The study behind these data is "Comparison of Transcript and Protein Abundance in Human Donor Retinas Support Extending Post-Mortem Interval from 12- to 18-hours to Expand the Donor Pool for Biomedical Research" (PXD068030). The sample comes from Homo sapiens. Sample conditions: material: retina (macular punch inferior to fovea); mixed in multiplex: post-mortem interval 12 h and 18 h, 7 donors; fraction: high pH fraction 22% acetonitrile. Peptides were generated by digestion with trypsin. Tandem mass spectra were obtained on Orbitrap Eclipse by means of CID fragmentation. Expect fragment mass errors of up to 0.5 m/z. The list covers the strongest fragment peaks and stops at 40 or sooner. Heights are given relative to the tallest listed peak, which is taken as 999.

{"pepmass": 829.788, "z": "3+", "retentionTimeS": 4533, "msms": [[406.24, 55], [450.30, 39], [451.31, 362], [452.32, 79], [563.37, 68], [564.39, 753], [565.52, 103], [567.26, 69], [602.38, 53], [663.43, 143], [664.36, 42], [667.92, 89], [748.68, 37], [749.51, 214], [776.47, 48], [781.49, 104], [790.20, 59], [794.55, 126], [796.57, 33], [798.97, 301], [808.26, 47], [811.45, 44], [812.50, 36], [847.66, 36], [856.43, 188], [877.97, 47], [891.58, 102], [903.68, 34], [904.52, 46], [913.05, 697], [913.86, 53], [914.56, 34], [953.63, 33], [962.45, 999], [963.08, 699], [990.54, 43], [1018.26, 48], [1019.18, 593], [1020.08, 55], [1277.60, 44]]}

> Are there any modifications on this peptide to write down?
Yes. Modification(s): a TMTpro tag on the N-terminus and a TMTpro tag on K17.

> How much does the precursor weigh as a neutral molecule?
Applying (m/z − 1.00728) × 3 yields 2486.342 Da.

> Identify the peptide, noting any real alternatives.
{"(tmtpro)-TPVTSDEDQGYVDLVIK(tmtpro)": "99%"}

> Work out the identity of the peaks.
{"451.31": "y1", "564.39": "y2", "663.43": "y3", "776.47": "y4", "891.58": "y5", "990.54": "y6", "406.24": "b1", "602.38": "b3", "1277.60": "b9", "667.92": "b10^2", "749.51": "b11^2", "798.97": "b12^2", "856.43": "b13^2", "913.05": "b14^2", "962.45": "b15^2", "1019.18": "b16^2", "953.63": "b15-18^2", "452.32": "y1 13C", "565.52": "y2 13C", "664.36": "y3 13C"}

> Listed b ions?
b1, b3, b9, b10, b11, b12, b13, b14, b15 and b16.